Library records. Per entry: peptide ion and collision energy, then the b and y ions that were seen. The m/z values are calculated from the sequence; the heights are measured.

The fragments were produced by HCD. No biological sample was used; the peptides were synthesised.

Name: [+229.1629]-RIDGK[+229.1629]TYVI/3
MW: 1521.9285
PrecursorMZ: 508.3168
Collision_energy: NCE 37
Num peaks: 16
132.102 9 y1
193.639 5 b1²⁺
231.170 7 y2
250.181 1 b2²⁺
307.695 100 b3²⁺
336.206 1 b4²⁺
386.271 3 b1
394.234 4 y3
455.284 37 y6²⁺
514.834 2 b5²⁺
565.358 6 b6²⁺
569.339 4 y8²⁺
614.382 6 b3
646.890 19 b7²⁺
696.424 5 b8²⁺
909.561 16 y6

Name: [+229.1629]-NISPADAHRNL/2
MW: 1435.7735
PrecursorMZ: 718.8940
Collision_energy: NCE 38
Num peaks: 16
344.213 57 b1
402.246 8 y3
457.297 30 b2
518.275 5 b8²⁺
539.305 6 y4
544.329 38 b3
596.325 22 b9²⁺
610.342 100 y5
653.347 10 b10²⁺
712.419 3 b5
827.446 70 b6
893.459 27 y8
898.483 18 b7
980.491 32 y9
1035.542 3 b8
1093.575 10 y10

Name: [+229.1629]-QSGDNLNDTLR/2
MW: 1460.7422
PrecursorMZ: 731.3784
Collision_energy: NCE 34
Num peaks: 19
175.119 54 y1
288.203 10 y2
358.229 47 b1
389.251 100 y3
423.227 2 y7²⁺
445.261 12 b2
502.282 4 b3
504.278 5 y4
617.309 41 b4
618.321 9 y5
844.436 7 b6
845.448 26 y7
958.479 4 b7
960.474 1 y8
1017.496 4 y9
1073.506 19 b8
1104.528 11 y10
1174.554 3 b9
1287.638 3 b10

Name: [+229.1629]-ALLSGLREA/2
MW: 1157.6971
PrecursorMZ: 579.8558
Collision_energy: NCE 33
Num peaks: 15
219.098 6 y2
301.207 50 b1
375.199 3 y3
414.291 39 b2
470.811 100 b7²⁺
488.283 4 y4
527.375 42 b3
535.332 52 b8²⁺
545.304 11 y5
614.407 24 b4
632.336 28 y6
671.429 48 b5
745.420 28 y7
784.513 32 b6
858.504 34 y8

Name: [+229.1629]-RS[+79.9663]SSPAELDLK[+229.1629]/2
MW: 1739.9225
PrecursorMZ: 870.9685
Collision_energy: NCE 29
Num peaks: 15
376.276 60 y1
386.271 28 b1
489.360 100 y2
604.387 9 y3
626.792 4 b9²⁺
683.334 5 b10²⁺
717.471 15 y4
727.334 5 b4
917.551 5 y6
1014.603 29 y7
1024.466 4 b7
1101.635 6 y8
1188.667 12 y9
1252.577 16 b9
1365.661 6 b10

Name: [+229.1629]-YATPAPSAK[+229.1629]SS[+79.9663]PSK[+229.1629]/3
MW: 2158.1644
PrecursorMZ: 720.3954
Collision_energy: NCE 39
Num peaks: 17
376.276 30 y1
393.234 43 b1
463.308 5 y2
464.271 46 b2
560.361 100 y3
565.318 71 b3
586.328 2 y6²⁺
662.371 2 b4
673.398 41 b9²⁺
713.889 8 y9²⁺
716.914 11 b10²⁺
733.408 27 b5
797.934 3 y11²⁺
848.458 2 y12²⁺
883.976 2 y13²⁺
917.493 4 b7
988.530 2 b8